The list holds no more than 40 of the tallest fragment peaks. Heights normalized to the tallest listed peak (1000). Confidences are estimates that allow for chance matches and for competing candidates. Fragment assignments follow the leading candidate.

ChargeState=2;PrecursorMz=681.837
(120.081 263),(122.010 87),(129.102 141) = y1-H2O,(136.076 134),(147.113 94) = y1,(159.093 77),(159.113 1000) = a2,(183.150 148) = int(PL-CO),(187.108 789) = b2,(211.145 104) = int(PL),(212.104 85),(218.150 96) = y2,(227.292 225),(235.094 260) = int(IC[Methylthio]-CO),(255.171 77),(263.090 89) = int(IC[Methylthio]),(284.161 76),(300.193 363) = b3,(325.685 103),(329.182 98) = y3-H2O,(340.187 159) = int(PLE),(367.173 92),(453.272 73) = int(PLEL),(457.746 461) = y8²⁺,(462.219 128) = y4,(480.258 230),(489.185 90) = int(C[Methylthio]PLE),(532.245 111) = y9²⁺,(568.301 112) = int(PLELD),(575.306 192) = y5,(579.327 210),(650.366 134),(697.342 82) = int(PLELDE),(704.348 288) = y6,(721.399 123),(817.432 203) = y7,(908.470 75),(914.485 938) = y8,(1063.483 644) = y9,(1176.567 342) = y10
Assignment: SVIC[Methylthio]PLELDEAK - confident, 99%
Modified residues: methylthio (MMTS) blocking on C4
Molecular formula: C58H99N13O20S2
Share of listed intensity explained: 78%
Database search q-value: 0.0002
Neutral mass: 1361.659 Da
Stretches of unproven order: S1-V2, D9-E10

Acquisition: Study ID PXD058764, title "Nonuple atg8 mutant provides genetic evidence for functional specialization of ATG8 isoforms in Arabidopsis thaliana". organism=Arabidopsis thaliana. Proteins were proteolysed with trypsin. Fragmentation was carried out by HCD, with Orbitrap Exploris 480 as the instrument.